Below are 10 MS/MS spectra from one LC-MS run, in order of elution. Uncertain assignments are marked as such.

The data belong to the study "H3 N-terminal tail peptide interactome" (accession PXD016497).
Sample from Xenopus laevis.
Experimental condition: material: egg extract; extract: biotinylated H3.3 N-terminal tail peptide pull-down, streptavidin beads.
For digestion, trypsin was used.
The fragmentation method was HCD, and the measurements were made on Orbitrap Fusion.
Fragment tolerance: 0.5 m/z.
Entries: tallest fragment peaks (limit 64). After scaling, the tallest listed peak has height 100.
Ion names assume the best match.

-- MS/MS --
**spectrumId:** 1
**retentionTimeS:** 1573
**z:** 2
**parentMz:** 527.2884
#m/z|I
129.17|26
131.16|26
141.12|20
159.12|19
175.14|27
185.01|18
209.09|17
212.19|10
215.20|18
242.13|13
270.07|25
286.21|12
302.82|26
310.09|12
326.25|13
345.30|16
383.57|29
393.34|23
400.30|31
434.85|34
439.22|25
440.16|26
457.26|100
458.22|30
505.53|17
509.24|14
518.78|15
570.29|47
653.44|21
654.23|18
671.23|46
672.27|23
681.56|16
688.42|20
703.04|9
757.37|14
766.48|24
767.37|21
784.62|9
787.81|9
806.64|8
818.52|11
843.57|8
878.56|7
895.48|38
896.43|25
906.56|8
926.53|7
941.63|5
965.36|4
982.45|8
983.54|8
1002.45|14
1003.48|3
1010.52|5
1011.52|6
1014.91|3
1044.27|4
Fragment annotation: y1 (175.14), y3 (400.30), y4 (457.26), y5 (570.29), y6 (671.23), y8 (895.48), y9 (982.45), b2 (159.12), b3 (270.07), y4-H2O (439.22), y7-H2O (766.48), y8-NH3 (878.56), y9-NH3 (965.36), b2-H2O (141.12), a2 (131.16), a3 (242.13), y4 iso1 (458.22), y6 iso1 (672.27), y8 iso1 (896.43)
First choice: ASE[Dehydrated]LTLGPQR (65%); or ASELT[Dehydrated]LGPQR (20%)
Positional isomers that this scan does not fully resolve.

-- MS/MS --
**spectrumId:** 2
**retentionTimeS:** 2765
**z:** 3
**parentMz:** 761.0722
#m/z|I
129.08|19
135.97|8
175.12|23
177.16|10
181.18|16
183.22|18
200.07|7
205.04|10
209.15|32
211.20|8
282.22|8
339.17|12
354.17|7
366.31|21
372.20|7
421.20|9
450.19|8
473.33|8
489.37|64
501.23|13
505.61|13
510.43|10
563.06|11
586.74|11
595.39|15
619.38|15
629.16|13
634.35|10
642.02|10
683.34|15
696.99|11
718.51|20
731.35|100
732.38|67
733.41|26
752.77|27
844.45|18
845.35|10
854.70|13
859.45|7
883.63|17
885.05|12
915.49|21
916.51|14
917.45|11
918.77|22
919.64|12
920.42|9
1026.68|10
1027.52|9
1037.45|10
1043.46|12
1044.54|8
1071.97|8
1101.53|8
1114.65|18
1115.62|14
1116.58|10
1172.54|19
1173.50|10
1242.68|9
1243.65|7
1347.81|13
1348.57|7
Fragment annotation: y1 (175.12), y4 (450.19), y5++ (282.22), y6 (634.35), y7 (731.35), y7++ (366.31), y8 (844.45), y9 (915.49), y10 (1043.46), y11 (1114.65), y12 (1242.68), y20++ (1071.97), b2 (209.15), b3 (372.20), b4 (501.23), b5 (629.16), b9 (1037.45), b13++ (718.51), b16++ (859.45), b3-H2O (354.17), a2 (181.18), b12++ or b19+++ (683.34), imm. Y (135.97), y8 iso1 (845.35), y9 iso1 (916.51), y10 iso1 (1044.54), y11 iso1 (1115.62), y12 iso1 (1243.65)
First choice: HAYEKPTPIQAQAIPAIMSGR as its M+2 isotope (95%)
PTMs: none
Chemical formula: C101H163N29O29S

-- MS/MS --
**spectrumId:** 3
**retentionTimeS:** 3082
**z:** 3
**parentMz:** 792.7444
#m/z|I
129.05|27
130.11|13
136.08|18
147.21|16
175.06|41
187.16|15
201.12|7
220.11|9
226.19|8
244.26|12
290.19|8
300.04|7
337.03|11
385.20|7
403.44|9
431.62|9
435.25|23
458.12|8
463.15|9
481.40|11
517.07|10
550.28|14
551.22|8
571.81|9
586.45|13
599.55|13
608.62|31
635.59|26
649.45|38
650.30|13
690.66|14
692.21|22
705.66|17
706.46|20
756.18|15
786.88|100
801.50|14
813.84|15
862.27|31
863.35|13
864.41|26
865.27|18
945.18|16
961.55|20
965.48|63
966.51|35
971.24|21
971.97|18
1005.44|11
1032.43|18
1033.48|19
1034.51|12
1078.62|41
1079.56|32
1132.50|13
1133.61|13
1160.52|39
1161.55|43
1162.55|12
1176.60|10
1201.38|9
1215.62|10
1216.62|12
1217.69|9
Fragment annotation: y1 (175.06), y2 (290.19), y4 (550.28), y7 (864.41), y8 (965.48), y9 (1078.62), y10 (1215.62), y10++ (608.62), y16+++ (586.45), y18++ (971.24), b3 (435.25), b8 (862.27), b8++ (431.62), b9 (961.55), b9++ (481.40), b10 (1032.43), b10++ (517.07), b11 (1160.52), b15++ (813.84), y3-H2O (385.20), b11-H2O++ (571.81), b7++ or y3 (403.44), y5 or b12++ (649.45), imm. Y (136.08), b8 iso1 (863.35), y7 iso1 (865.27), y8 iso1 (966.51), y9 iso1 (1079.56)
First choice: YRDPSSVGVAQHLTNTVFIDR as its M+1 isotope (99%)
PTMs: none
Chemical formula: C104H163N31O33

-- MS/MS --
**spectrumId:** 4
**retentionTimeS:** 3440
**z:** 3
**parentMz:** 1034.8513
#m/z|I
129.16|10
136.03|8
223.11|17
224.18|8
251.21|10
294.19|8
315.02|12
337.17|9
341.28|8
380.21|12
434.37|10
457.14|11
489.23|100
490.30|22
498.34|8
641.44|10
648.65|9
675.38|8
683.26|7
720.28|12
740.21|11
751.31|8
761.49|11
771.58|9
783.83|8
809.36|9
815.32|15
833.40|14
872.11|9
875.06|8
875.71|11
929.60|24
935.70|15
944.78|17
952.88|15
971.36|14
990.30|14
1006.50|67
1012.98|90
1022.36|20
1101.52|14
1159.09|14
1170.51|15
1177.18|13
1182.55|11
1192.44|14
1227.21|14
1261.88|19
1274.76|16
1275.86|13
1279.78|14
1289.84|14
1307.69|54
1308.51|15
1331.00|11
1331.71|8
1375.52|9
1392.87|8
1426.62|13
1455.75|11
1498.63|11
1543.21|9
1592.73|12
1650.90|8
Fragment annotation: y4 (489.23), y20++ (1192.44), y24++ (1426.62), b2 (251.21), b3 (380.21), b6 (720.28), b14++ (783.83), b20++ (1182.55), b22++ (1307.69), y8-H2O (1006.50), y9-NH3 (1170.51), b25-H2O++ (1455.75), a2 (223.11), b7 or b15++ (833.40), y14++ or y22+++ (875.71), imm. Y (136.03), y4 iso1 (490.30)
First choice: HIEVQILGDKYGNVVHLYERDC[Dioxidation]SVQR (35%)

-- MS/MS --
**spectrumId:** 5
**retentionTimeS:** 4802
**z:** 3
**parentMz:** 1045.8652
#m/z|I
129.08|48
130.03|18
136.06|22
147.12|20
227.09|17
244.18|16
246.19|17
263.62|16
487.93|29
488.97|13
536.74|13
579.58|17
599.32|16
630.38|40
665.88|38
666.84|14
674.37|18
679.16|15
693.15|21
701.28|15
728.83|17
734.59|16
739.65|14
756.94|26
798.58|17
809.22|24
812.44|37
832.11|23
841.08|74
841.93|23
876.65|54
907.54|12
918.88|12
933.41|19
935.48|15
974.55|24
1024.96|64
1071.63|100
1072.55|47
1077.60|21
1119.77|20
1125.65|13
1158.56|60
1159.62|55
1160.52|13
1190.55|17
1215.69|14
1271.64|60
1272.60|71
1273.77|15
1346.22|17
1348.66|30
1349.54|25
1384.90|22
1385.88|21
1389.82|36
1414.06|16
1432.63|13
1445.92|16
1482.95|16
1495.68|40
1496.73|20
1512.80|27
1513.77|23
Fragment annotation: no assignments
First choice: unknown

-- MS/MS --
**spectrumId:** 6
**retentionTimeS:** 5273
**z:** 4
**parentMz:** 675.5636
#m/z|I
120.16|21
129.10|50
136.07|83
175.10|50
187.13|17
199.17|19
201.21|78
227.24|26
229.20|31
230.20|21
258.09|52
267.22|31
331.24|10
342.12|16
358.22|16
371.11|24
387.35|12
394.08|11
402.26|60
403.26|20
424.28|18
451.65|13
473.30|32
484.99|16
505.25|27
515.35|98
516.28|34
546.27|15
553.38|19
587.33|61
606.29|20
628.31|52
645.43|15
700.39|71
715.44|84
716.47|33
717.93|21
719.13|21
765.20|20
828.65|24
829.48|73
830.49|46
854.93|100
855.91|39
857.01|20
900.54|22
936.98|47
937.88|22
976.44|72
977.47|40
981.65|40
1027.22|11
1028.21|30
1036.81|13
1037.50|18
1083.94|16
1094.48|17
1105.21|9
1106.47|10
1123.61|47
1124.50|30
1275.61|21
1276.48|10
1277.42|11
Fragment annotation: y1 (175.10), y3 (402.26), y4 (515.35), y5 (628.31), y6 (715.44), y6++ (358.22), y7 (828.65), y9 (1106.47), y16++ (976.44), b5++ (267.22), b15++ (854.93), b18++ (1036.81), a5 (505.25), y18++ or b19-H2O++ (1083.94), imm. Y (136.07), y3 iso1 (403.26), y4 iso1 (516.28), y6 iso1 (716.47)
First choice: CCTKPESERM[Oxidation]PCT[Dehydrated]EDYLSLILNR (25%); or CCTKPES[Dehydrated]ERM[Oxidation]PCTEDYLSLILNR (15%); or CCTKPE[Dehydrated]SERM[Oxidation]PCTEDYLSLILNR (15%); or CCTKPESE[Dehydrated]RM[Oxidation]PCTEDYLSLILNR (10%)
Positional isomers that this scan does not fully resolve.

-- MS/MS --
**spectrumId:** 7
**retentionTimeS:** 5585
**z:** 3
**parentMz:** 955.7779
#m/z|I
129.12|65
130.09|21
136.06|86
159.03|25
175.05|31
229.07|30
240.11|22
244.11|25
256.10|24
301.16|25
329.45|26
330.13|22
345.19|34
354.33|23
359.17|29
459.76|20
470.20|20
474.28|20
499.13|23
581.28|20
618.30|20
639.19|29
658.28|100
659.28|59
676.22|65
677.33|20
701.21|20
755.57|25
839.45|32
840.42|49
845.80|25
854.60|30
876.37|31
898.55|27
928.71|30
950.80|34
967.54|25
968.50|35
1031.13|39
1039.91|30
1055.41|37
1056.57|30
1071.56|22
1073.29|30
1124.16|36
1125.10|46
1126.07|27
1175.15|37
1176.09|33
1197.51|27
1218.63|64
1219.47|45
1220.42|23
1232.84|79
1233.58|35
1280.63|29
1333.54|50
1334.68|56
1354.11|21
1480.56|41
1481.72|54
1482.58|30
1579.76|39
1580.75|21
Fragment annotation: y1 (175.05), y3 (345.19), y4 (474.28), y5 (676.22), y6 (839.45), y7 (968.50), y8 (1055.41), y9 (1218.63), y10 (1333.54), y11 (1480.56), y12 (1579.76), y13++ (854.60), y16++ (1039.91), y19++ (1175.15), y20++ (1232.84), y22++ (1354.11), b2 (159.03), b6 (618.30), y2-NH3 (229.07), b3-H2O (256.10), b5-H2O (499.13), imm. Y (136.06), y5 iso1 (677.33), y8 iso1 (1056.57), y9 iso1 (1219.47), y12 iso1 (1580.75)
First choice: GTDQDTGIQLEKVFDYSEYW[Oxidation]EVAR (90%)
PTMs: oxidation on W20
Chemical formula: C127H185N31O45

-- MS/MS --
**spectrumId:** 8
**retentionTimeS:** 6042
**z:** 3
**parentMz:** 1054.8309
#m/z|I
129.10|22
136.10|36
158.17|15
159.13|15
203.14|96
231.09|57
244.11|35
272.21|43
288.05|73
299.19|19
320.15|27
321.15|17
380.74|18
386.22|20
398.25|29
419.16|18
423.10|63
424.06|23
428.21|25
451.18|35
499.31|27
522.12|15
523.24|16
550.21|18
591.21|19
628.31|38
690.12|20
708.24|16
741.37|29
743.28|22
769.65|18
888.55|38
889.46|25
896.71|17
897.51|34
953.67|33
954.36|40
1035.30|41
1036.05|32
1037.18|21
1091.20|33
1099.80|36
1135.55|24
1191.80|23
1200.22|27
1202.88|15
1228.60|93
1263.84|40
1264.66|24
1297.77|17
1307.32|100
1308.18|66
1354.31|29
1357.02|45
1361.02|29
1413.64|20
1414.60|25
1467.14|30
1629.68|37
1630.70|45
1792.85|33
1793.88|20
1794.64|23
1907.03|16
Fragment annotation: y2 (272.21), y3 (386.22), y4 (499.31), y5 (628.31), y6 (741.37), y7 (888.55), y12 (1413.64), y14 (1629.68), y15 (1792.85), y15++ (896.71), y16++ (953.67), y17++ (1035.30), y18++ (1099.80), y22++ (1263.84), y23++ (1307.32), y24++ (1357.02), y26++ (1467.14), b2 (231.09), b3 (288.05), b4 (451.18), b5 (550.21), b7 (708.24), y1-NH3 (158.17), a2 (203.14), imm. Y (136.10), y7 iso1 (889.46), y14 iso1 (1630.70), y15 iso1 (1793.88)
First choice: MVGYVSAGTVEYLYSED[Dehydrated]GSFHFLELNPR (40%); or MVGYVSAGTVEYLYSEDGS[Dehydrated]FHFLELNPR (30%); or MVGYVSAGTVEYLYS[Dehydrated]EDGSFHFLELNPR (10%); or MVGYVSAGTVEYLYSE[Dehydrated]DGSFHFLELNPR (5%)
Positional isomers that this scan does not fully resolve.
Taxon: Xenopus laevis

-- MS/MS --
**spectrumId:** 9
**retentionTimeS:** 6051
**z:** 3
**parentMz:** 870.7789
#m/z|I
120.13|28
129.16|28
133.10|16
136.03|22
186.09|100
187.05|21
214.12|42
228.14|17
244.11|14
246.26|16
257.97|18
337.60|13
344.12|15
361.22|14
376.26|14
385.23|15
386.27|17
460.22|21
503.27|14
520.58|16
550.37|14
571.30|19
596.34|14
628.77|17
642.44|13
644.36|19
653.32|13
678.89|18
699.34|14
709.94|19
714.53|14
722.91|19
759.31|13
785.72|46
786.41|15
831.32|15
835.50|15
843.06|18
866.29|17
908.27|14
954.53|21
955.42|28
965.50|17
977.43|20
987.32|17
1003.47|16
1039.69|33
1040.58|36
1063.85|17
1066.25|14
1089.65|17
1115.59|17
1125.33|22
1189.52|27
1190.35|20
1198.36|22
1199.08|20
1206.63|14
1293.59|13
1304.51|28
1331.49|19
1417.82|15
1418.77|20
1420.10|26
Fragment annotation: y5 (644.36), y10 (1189.52), y12 (1417.82), y13++ (759.31), y16++ (954.53), y18++ (1039.69), y21++ (1198.36), b2 (214.12), b3 (361.22), b11++ (596.34), y3-H2O (385.23), y8-H2O (955.42), b3-NH3 (344.12), b6-NH3 (571.30), b8-NH3 (831.32), a2 (186.09), a5 (503.27), b12++ or y11++ (653.32), y11 or b12 (1304.51), imm. F (120.13), y10 iso1 (1190.35)
First choice: NVFGLGIFDEVLDSEEAEKIQQK as its M+2 isotope (90%)
PTMs: none
Chemical formula: C116H182N28O40

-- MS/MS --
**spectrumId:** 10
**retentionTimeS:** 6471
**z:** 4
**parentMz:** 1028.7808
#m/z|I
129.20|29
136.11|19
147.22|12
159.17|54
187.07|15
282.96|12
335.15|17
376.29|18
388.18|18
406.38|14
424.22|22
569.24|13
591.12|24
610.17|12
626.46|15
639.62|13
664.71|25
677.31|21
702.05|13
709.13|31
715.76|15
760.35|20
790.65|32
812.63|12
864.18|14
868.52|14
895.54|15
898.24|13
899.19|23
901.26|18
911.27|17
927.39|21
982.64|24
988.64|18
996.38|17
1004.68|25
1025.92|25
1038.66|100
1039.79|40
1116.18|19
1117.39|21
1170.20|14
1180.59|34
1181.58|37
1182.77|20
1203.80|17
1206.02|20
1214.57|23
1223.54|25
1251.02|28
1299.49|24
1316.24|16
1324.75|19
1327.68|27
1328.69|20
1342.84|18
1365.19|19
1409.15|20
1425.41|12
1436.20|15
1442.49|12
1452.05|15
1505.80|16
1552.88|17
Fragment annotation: y1 (147.22), y3 (424.22), y8 (982.64), y10 (1180.59), y11 (1327.68), b6 (677.31), b7 (790.65), b10 (1203.80), b15++ (864.18), b18++ (1038.66), b22++ (1214.57), y1-H2O (129.20), b27-H2O++ (1505.80), imm. Y (136.11), imm. W (159.17), y11 iso1 (1328.69)
First choice: LHQAQVIQWVSFSDSHIVPPASAWVFPTLGIM[Oxidation]QYNK as its M+1 isotope (90%)
PTMs: oxidation on M32
Chemical formula: C192H284N48O51S